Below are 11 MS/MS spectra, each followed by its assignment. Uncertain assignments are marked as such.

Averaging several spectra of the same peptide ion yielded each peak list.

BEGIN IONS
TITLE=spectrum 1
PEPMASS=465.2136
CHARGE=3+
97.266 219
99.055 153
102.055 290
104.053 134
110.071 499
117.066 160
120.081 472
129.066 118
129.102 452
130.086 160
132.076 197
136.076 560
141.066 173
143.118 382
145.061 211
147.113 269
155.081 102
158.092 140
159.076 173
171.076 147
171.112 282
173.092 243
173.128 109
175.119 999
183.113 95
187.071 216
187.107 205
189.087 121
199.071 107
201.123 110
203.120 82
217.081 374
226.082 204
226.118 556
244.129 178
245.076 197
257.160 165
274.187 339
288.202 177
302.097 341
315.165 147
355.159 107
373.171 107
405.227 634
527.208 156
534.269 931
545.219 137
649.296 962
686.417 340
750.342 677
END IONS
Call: GSVAN[Deamidated]DVTDEMVR (0.99)
Identified fragments:
102.055 → imm(E)
104.053 → imm(M)
117.066 → a2
143.118 → int. VA-CO
145.061 → b2
158.092 → y1-NH3
159.076 → int. AN[Deamidated]-CO
171.112 → int. VA
173.128 → int. VT-CO
175.119 → y1
183.113 → int. VT-H2O
187.071 → int. AN[Deamidated]
187.107 → int. SV
189.087 → int. TD-CO
199.071 → int. TD-H2O
201.123 → int. VT
217.081 → int. TD
226.118 → b3-H2O
244.129 → b3
245.076 → int. DE
257.160 → y2-NH3
274.187 → y2
302.097 → int. AN[Deamidated]D
315.165 → b4
373.171 → int. SVAN[Deamidated]
405.227 → y3
527.208 → b6-H2O
534.269 → y4
545.219 → b6
649.296 → y5
750.342 → y6

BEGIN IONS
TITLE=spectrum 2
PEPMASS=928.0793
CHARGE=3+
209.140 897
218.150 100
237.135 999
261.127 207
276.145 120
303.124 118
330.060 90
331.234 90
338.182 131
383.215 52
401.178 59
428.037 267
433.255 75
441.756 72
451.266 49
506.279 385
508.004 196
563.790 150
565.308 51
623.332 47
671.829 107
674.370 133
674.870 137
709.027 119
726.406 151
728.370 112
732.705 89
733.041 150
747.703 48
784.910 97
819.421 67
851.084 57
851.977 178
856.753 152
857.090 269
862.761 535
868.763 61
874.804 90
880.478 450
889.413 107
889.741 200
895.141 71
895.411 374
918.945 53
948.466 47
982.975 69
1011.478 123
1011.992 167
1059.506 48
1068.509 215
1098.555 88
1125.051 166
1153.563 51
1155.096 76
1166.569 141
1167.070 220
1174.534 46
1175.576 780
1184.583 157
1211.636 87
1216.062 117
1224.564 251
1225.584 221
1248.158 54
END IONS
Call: HVTLNGS[Phospho]EES[Phospho]IITDDERPFVAHR (0.99)
Identified fragments:
209.140 → a2
237.135 → b2
338.182 → b3
383.215 → y3
401.178 → int. DER
433.255 → b4-H2O
441.756 → y7^2+
451.266 → b4
506.279 → y8^2+
563.790 → y9^2+
565.308 → b5
671.829 → y11^2+
726.406 → y6
728.370 → y12^2+
784.910 → y13^2+
819.421 → y14-H3PO4^2+
895.411 → precursor-H3PO4^3+
948.466 → y16-H3PO4^2+
1224.564 → y10-NH3
1225.584 → y10-NH3 isotope

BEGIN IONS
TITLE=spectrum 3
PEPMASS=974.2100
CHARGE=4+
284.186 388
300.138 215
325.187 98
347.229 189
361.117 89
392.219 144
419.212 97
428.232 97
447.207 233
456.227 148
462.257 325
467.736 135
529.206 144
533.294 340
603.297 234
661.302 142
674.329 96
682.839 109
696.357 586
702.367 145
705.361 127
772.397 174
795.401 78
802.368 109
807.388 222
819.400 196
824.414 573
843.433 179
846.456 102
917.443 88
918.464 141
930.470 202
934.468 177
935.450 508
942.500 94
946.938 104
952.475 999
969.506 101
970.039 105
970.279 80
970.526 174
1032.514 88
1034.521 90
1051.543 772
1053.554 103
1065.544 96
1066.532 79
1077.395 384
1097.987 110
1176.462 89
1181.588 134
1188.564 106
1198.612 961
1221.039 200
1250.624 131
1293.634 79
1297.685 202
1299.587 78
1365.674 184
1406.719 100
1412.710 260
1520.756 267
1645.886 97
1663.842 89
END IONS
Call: GVPAMFVN[Deamidated]GKYQLNPQGMDTSNMDVFVQQYADTVK (0.98)
Identified fragments:
300.138 → int. PAM
325.187 → b4
347.229 → y3
361.117 → int. NMD
428.232 → a5
447.207 → int. PAMF
456.227 → b5
462.257 → y4
467.736 → y8-H2O^2+
529.206 → int. PQGMD
533.294 → y5
603.297 → b6
661.302 → int. PAMFVN[Deamidated]
696.357 → y6
702.367 → b7
807.388 → y7-NH3
824.414 → y7
934.468 → y8-H2O
935.450 → y8-NH3
952.475 → y8
1034.521 → y9-NH3
1051.543 → y9
1181.588 → y10-NH3
1198.612 → y10
1293.634 → b12
1297.685 → y11
1406.719 → b13
1412.710 → y12
1520.756 → b14

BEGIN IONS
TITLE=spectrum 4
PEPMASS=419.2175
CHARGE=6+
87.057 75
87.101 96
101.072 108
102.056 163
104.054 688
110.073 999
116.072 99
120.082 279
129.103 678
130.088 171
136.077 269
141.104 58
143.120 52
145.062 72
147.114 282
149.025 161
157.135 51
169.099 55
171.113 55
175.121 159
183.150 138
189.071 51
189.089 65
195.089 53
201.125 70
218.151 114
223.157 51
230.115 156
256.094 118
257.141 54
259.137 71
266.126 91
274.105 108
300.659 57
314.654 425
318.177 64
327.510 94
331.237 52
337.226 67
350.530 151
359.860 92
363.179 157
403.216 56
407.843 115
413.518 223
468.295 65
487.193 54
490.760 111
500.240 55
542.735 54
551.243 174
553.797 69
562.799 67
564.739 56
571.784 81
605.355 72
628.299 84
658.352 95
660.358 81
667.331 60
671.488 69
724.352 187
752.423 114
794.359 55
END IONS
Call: HTTVHTRFPPEPN[Deamidated]GYLHIGHAK (0.90)
Identified fragments:
102.056 → imm(E)
110.073 → imm(H)
120.082 → imm(F)
129.103 → y1-H2O
130.088 → y1-NH3
136.077 → imm(Y)
147.114 → y1
201.125 → y2-NH3
218.151 → y2
266.126 → int. GHA
327.510 → b8^3+
359.860 → b9^3+
403.216 → y11^3+
490.760 → b8^2+

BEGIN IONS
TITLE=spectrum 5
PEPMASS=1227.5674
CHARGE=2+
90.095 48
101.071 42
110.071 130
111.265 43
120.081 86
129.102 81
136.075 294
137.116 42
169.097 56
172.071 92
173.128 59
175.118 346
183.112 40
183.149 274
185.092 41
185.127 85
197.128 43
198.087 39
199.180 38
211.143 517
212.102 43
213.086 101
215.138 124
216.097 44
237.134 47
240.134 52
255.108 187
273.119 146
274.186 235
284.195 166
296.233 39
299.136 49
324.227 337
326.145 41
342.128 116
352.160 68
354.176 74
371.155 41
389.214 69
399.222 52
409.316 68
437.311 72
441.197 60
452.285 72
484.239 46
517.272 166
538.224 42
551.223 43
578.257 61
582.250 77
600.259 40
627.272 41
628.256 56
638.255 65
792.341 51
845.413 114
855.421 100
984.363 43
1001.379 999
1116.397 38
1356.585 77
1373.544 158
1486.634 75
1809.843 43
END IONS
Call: GNTVSDAPLIIGSLDPCYSC[Carbamidomethyl]TDR (0.99)
Identified fragments:
136.075 → imm(Y)
169.097 → int. AP
172.071 → b2
175.118 → y1
183.149 → int. PL-CO
185.092 → int. DP-CO
198.087 → int. NT-H2O
211.143 → int. PL
213.086 → int. DP
216.097 → int. NT
255.108 → b3-H2O
273.119 → b3
284.195 → int. IIG
324.227 → int. PLI
354.176 → b4-H2O
371.155 → int. SDAP
437.311 → int. PLII
551.223 → y4
627.272 → b7-H2O
628.256 → b7-NH3
638.255 → y5
855.421 → b9
1001.379 → y8
1116.397 → y9
1373.544 → y12
1486.634 → y13
1809.843 → y16

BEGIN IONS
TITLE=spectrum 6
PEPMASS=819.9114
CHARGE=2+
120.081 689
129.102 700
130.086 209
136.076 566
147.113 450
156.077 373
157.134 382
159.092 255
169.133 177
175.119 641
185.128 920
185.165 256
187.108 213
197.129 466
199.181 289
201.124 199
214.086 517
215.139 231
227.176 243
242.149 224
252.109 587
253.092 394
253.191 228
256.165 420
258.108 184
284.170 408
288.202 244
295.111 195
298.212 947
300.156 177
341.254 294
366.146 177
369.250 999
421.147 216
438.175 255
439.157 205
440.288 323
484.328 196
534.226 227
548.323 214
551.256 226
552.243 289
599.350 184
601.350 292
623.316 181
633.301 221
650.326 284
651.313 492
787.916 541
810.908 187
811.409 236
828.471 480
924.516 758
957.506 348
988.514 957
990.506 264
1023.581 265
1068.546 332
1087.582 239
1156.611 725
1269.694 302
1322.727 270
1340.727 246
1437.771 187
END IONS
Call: HN[Deamidated]GEIVPLDDIM[Oxidation]LR (0.99)
Identified fragments:
175.119 → y1
253.092 → b2
288.202 → y2
300.156 → int. GEI
421.147 → b4-H2O
439.157 → b4
484.328 → y4-CH4SO
534.226 → b5-H2O
548.323 → y4
552.243 → b5
599.350 → y5-CH4SO
623.316 → a6
633.301 → b6-H2O
651.313 → b6
787.916 → precursor-CH4SO^2+
810.908 → precursor-H2O^2+
811.409 → precursor-H2O^2+ isotope
924.516 → y8-CH4SO
988.514 → y8
1023.581 → y9-CH4SO
1087.582 → y9
1322.727 → y12-CH4SO
1437.771 → y13-CH4SO

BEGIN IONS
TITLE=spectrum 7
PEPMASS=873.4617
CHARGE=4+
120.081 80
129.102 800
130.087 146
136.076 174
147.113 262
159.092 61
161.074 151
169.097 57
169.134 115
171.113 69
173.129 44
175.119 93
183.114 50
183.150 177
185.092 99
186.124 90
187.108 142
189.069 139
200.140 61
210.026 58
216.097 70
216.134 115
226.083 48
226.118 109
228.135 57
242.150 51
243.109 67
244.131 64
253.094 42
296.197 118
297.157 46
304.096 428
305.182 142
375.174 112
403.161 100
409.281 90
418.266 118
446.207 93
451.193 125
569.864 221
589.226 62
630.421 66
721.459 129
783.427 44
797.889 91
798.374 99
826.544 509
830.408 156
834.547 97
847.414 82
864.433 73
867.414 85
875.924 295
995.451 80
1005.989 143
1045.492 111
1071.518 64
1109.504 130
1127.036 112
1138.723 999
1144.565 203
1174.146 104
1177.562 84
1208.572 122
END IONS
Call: GMDVADKISQVPTHDVGPYQN[Deamidated]VPSKPVVILSAK (0.99)
Identified fragments:
129.102 → y1-H2O
130.087 → y1-NH3
136.076 → imm(Y)
147.113 → y1
161.074 → a2
171.113 → int. VA
185.092 → int. PS
189.069 → b2
200.140 → y2-H2O
216.097 → int. SQ
216.134 → int. SK
228.135 → int. QV
244.131 → int. DK
253.094 → int. HD
296.197 → int. PVV
304.096 → b3
305.182 → y3
375.174 → a4
403.161 → b4
409.281 → int. PVVI
418.266 → y4
446.207 → int. GPYQ
451.193 → int. PTHD
569.864 → y11^2+
589.226 → b6
630.421 → y6
797.889 → b15^2+
826.544 → y8
830.408 → b8
847.414 → b16^2+
867.414 → b17-NH3^2+
875.924 → b17^2+
1005.989 → b19^2+
1045.492 → b10
1138.723 → y11
1144.565 → b11
1174.146 → y22^2+

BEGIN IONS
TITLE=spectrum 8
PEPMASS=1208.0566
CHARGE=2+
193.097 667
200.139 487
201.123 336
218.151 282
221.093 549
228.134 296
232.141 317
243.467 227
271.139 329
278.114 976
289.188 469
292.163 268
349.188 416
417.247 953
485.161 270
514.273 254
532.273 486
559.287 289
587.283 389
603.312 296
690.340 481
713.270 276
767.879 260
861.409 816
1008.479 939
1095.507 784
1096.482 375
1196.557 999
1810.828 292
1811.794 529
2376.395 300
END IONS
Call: GYGVNISGEN[Deamidated]NITSFGNSADQAAK (0.50); else GYGVNISGENN[Deamidated]ITSFGNSADQAAK (0.35); else GYGVN[Deamidated]ISGENNITSFGNSADQAAK (0.10)
Same sequence; the site is what is uncertain.
Identified fragments (best match):
193.097 → a2
200.139 → y2-H2O
201.123 → y2-NH3
218.151 → y2
221.093 → b2
228.134 → int. NI
271.139 → int. GVN
278.114 → b3
289.188 → y3
417.247 → y4
532.273 → y5
587.283 → b6-NH3
603.312 → y6
690.340 → y7
861.409 → y9
1008.479 → y10
1095.507 → y11
1196.557 → y12
1811.794 → y18

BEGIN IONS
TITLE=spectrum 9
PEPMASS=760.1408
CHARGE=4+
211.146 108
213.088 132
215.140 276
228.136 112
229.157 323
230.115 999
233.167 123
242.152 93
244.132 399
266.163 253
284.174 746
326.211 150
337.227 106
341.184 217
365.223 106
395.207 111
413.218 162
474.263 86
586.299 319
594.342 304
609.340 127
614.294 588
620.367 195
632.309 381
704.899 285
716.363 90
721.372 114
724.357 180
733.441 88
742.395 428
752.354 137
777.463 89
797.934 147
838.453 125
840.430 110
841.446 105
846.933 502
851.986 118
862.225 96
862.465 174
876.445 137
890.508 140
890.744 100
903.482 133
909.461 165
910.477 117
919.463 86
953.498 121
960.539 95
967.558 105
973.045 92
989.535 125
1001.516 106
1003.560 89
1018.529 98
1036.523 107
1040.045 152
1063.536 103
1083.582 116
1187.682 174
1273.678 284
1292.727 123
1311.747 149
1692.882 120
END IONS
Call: HLMPELESVFLM[Oxidation]PSKEWSFISSSLVK (0.60)
Identified fragments:
215.140 → y4-NH3^2+
229.157 → y2-NH3
620.367 → y6
721.372 → b6
733.441 → y7
797.934 → y14^2+
862.465 → y15-H2O^2+
919.463 → b8-H2O
967.558 → y9
1001.516 → y17^2+
1018.529 → b9-H2O
1036.523 → b9

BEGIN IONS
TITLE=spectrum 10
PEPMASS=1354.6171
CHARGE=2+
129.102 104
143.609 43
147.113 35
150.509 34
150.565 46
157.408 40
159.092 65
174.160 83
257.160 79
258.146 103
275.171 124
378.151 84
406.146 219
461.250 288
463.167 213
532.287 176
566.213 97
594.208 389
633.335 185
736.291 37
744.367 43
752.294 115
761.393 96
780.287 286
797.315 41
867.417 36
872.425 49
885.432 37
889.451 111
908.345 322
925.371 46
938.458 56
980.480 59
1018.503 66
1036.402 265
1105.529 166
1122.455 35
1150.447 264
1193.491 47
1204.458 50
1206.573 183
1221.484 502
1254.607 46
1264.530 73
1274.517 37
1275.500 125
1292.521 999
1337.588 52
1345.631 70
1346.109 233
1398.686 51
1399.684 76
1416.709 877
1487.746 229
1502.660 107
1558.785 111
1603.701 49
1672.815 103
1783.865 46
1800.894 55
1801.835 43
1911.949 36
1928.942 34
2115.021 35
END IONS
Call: HGGHGM[Oxidation]WQ[Deamidated]QNAAPLTSEQQTAWQK (0.85); else HGGHGM[Oxidation]WQQN[Deamidated]AAPLTSEQQTAWQK (0.10)
Same sequence; the site is what is uncertain.
Identified fragments (best match):
129.102 → y1-H2O
147.113 → y1
159.092 → imm(W)
257.160 → y2-H2O
258.146 → y2-NH3
275.171 → y2
461.250 → y3
463.167 → int. M[Oxidation]WQ[Deamidated]
532.287 → y4
633.335 → y5
761.393 → y6
872.425 → y7-NH3
889.451 → y7
908.345 → b8
1018.503 → y8
1036.402 → b9
1105.529 → y9
1122.455 → a10
1150.447 → b10
1193.491 → a11
1204.458 → b11-NH3
1206.573 → y10
1221.484 → b11
1264.530 → a12
1274.517 → b12-H2O
1275.500 → b12-NH3
1292.521 → b12
1346.109 → precursor-NH3^2+
1399.684 → y12-NH3
1416.709 → y12
1487.746 → y13
1502.660 → b14
1558.785 → y14
1603.701 → b15
1672.815 → y15
1783.865 → y16-NH3
1800.894 → y16

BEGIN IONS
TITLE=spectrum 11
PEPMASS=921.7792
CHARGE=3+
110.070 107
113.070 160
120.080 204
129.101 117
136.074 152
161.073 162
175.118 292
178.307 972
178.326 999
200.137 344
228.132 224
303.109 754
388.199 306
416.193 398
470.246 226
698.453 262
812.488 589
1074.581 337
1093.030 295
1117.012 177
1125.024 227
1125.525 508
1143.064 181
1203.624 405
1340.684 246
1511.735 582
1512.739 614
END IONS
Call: GMNLVGYDAM[Oxidation]AIGNHEFDNPLTVLR (0.90)
Identified fragments:
110.070 → imm(H)
120.080 → imm(F)
136.074 → imm(Y)
161.073 → a2
175.118 → y1
200.137 → int. NL-CO
228.132 → int. NL
303.109 → b3
388.199 → a4
416.193 → b4
698.453 → y6
812.488 → y7
1074.581 → y9
1093.030 → y20-CH4SO^2+
1125.024 → y20^2+
1125.525 → y20^2+ isotope
1203.624 → y10
1340.684 → y11
1511.735 → y13
1512.739 → y13 isotope

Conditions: Species sampled: Escherichia coli. Frag. method: HCD.